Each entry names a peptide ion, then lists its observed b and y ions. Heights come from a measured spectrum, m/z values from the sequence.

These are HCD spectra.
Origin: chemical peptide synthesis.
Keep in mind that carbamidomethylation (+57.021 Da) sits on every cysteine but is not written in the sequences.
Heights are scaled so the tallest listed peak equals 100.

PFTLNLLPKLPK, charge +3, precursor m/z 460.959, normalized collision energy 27
147.113 5 y1
244.166 22 y2
245.128 8 b2
291.702 17 y5^2
346.176 5 b3
348.244 3 y6^2
357.250 10 y3
459.260 4 b4
485.345 3 y4
518.350 8 y9^2
568.874 21 y10^2
573.303 38 b5
582.397 100 y5
642.408 16 y11^2
686.387 43 b6
695.481 11 y6
799.471 3 b7
808.565 4 y7
922.608 7 y8
1035.693 3 y9

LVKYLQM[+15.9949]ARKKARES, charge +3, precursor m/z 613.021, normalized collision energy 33
106.050 2 y1
213.160 9 b2
473.283 3 y8^2
504.318 5 b4
546.801 4 y9^2
610.830 15 y10^2
667.372 46 y11^2
748.904 100 y12^2
812.951 80 y13^2
862.485 8 y14^2

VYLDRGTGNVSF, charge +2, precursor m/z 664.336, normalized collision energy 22
253.118 92 y2
263.139 33 b2
488.746 17 b9^2
538.280 30 b10^2
976.485 52 b9
1065.532 45 y10
1075.553 100 b10
1162.585 15 b11

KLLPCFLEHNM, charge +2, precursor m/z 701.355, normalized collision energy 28
150.058 2 y1
242.186 14 b2
264.101 13 y2
355.270 60 b3
401.160 26 y3
452.323 2 b4
524.223 19 y8^2
530.203 9 y4
569.807 24 b9^2
580.765 17 y9^2
612.354 1 b5
626.829 34 b10^2
637.307 1 y10^2
643.287 6 y5
759.422 3 b6
790.355 6 y6
872.506 4 b7
950.386 5 y7
1001.549 16 b8
1047.439 100 y8
1138.608 8 b9
1160.523 18 y9
1273.607 7 y10

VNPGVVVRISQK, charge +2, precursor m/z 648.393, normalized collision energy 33
147.113 13 y1
214.119 11 b2
275.171 1 y2
362.203 3 y3
368.193 3 b4
464.801 2 y8^2
467.261 2 b5
493.311 3 y9^2
541.838 100 y10^2
566.330 2 b6
598.859 10 y11^2
631.389 3 y5
730.457 8 y6
829.525 16 y7
928.594 6 y8
985.615 10 y9
1082.668 27 y10

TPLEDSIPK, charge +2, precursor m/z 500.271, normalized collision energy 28
147.113 10 y1
199.108 16 b2
244.166 45 y2
312.192 6 b3
401.221 6 y7^2
441.234 7 b4
444.282 5 y4
449.748 100 y8^2
556.261 5 b5
559.309 10 y5
643.293 5 b6
688.351 23 y6
756.377 7 b7
801.435 26 y7
898.488 6 y8

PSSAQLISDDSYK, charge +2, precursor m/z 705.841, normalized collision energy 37
147.113 27 y1
185.092 43 b2
272.124 28 b3
310.176 30 y2
343.161 21 b4
397.208 45 y3
471.220 34 b5
512.235 42 y4
584.304 24 b6
627.262 25 y5
714.294 100 y6
784.420 1 b8
827.378 70 y7
899.447 2 b9
940.462 50 y8
1014.474 1 b10
1068.521 13 y9
1139.558 10 y10
1226.590 19 y11
1313.622 19 y12

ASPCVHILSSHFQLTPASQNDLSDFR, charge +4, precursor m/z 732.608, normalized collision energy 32
159.076 19 b2
175.119 16 y1
256.129 9 b3
322.187 100 y2
437.214 14 y3
515.228 4 b5
524.246 64 y4
595.293 7 b11^2
637.330 58 y5
668.827 11 b12^2
732.856 48 b13^2
752.357 60 y6
765.371 11 b7
789.398 31 b14^2
839.922 42 b15^2
866.400 57 y7
878.455 6 b8
888.448 8 b16^2
923.967 18 b17^2
967.483 8 b18^2
1031.512 5 b19^2
1081.491 7 y9
1249.581 5 y11
1464.705 4 b13

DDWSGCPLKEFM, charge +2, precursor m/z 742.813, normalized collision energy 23
150.058 86 y1
231.061 9 b2
297.127 100 y2
417.140 38 b3
426.169 17 y3
504.173 28 b4
530.232 8 b9^2
554.264 39 y4
561.194 6 b5
594.753 86 b10^2
627.786 39 y10^2
667.348 3 y5
668.287 67 b11^2
721.225 42 b6
764.401 86 y6
924.432 13 y7
931.361 23 b8
981.453 35 y8
1059.456 13 b9
1068.485 42 y9
1188.499 85 b10
1254.565 2 y10
1335.567 17 b11

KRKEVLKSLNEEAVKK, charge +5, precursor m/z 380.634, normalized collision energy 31
143.105 4 b2^2
147.113 94 y1
187.642 5 y3^2
223.160 29 y4^2
271.674 5 b4^2
275.208 100 y2
285.203 18 b2
287.682 4 y5^2
321.208 16 b5^2
352.203 6 y6^2
374.276 51 y3
377.750 24 b6^2
409.224 31 y7^2
441.798 21 b7^2
442.602 17 b11^3
445.313 60 y4
453.273 20 y12^3
465.766 13 y8^2
485.314 17 b8^2
496.287 6 y13^3
509.282 16 y9^2
541.856 19 b9^2
542.341 18 b4
573.330 10 y10^2
574.356 35 y5
598.877 21 b10^2
629.872 6 y11^2
641.409 12 b5
663.399 24 b11^2
703.398 26 y6
727.920 6 b12^2
754.493 22 b6
817.441 20 y7

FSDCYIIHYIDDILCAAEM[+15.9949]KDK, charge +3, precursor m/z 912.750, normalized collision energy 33
147.113 32 y1
235.108 48 b2
262.140 18 y2
350.135 31 b3
390.235 18 y3
484.712 27 y8^2
510.165 16 b4
537.270 24 y4
541.254 48 y9^2
666.313 26 y5
673.229 31 b5
737.350 56 y6
771.832 50 b12^2
808.387 79 y7
899.397 15 b7
919.427 21 y15^2
968.418 100 y8
1081.502 41 y9
1199.519 18 b9
1542.657 34 b12
1655.741 15 b13